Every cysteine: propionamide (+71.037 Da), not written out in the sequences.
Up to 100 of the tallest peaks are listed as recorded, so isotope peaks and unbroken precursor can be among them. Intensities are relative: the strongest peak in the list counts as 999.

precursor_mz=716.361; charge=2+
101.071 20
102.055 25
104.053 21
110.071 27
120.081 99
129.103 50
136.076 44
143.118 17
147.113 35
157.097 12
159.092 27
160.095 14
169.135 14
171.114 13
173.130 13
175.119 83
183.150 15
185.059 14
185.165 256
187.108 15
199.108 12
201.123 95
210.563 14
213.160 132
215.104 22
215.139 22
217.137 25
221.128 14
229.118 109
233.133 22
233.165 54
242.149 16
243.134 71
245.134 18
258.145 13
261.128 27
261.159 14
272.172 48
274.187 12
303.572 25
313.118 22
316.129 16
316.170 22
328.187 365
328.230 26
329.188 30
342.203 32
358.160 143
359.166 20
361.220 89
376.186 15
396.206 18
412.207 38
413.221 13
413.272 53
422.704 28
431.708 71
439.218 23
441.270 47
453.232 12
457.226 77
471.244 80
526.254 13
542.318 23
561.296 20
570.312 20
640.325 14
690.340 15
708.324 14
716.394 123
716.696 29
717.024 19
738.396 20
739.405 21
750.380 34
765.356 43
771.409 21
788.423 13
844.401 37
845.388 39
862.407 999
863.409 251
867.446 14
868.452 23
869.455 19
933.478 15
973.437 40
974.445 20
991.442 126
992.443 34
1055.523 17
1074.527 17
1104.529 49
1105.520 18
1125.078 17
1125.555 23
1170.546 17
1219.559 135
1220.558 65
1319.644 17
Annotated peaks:
- 175.119: y(1)+
- 274.187: y(2)+
- 361.220: y(3)+
- 765.356: y(7)+
- 862.407: y(8)+
- 431.708: y(8)++
- 991.442: y(9)+
- 1104.529: y(10)+
- 1219.559: y(11)+
- 213.160: b(2)+
- 328.187: b(3)+
- 441.270: b(4)+
- 570.312: b(5)+
- 844.401: y(8)-H2O+
- 845.388: y(8)-NH3+
- 422.704: y(8)-H2O++
- 973.437: y(9)-H2O+
- 185.165: a(2)+
- 413.272: a(4)+
- 542.318: a(5)+
- 187.108: int. SV
- 201.123: int. DL-CO
- 215.104: int. VD
- 215.139: int. LE-CO
- 229.118: int. DL
- 243.134: int. LE
- 358.160: int. DLE
- 457.226: int. VDLE
- 102.055: immonium E
- 104.053: immonium M
- 329.188: b(3)+ M+1
- 359.166: int. DLE M+1
- 863.409: y(8)+ M+1
- 974.445: y(9)-H2O+ M+1
- 992.443: y(9)+ M+1
- 1220.558: y(11)+ M+1
Best match: LVDLEPGTMDSVR
Chance of being right: 99%
Mods: none | Elemental formula: C60H102N16O22S | Monoisotopic mass: 1430.7075 Da | Share of listed intensity explained: 70% | Bond coverage: 8 of 12 | Observed mass: 1430.707 Da

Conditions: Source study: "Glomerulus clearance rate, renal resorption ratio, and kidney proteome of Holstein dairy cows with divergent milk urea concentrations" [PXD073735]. Derived from Bos taurus. Sample details: strain: German Holstein; material: kidney cortex and medulla; medium: total mixed ration, 15% crude protein. Cleavage enzyme: trypsin. MS used: Q Exactive HF.